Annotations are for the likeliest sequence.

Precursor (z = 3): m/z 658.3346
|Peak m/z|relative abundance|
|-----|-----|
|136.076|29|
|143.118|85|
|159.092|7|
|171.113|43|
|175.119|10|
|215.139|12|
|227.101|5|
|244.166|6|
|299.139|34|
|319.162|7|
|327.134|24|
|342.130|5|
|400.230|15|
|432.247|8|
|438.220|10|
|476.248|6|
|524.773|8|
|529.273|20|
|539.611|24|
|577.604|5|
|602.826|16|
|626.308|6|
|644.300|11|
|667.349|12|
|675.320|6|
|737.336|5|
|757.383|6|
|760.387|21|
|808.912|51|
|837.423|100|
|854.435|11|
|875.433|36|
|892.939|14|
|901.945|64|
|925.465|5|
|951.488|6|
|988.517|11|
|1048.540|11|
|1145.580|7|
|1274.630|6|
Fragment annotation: y1 at 175.119; y3 at 400.230; y4 at 529.273; y5 at 644.300; y6 at 757.383; y7 at 854.435; y8 at 951.488; y8++ at 476.248; y9 at 1048.540; y9++ at 524.773; y10++ at 602.826; y11++ at 667.349; y12++ at 760.387; y13++ at 808.912; y14++ at 837.423; y15++ at 901.945; b2 at 171.113; y15-H2O++ at 892.939; a2 at 143.118; int(EP) at 227.101; int(DEP) at 342.130; W immonium at 159.092
Ranking:
* GLEGPWERPPPLDEPQR (confidence 0.99)
PTMs: none
Formula: C88H133N25O27
Calculated monoisotopic mass: 1971.9803 Da
Mass error: +0.9 ppm
Explained intensity: 69%
Cleavages seen: 14 of 16
Protein: Protein phosphatase 1 regulatory subunit 1B (Ppp1r1b, Q60829)
Residues: 151-167
Protein's organism: Mus musculus
Precursor neutral mass: 1971.982 Da

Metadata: Sample organism: Mus musculus. Sample conditions: material: brain. Protein cleavage by trypsin. Which instrument? Q Exactive.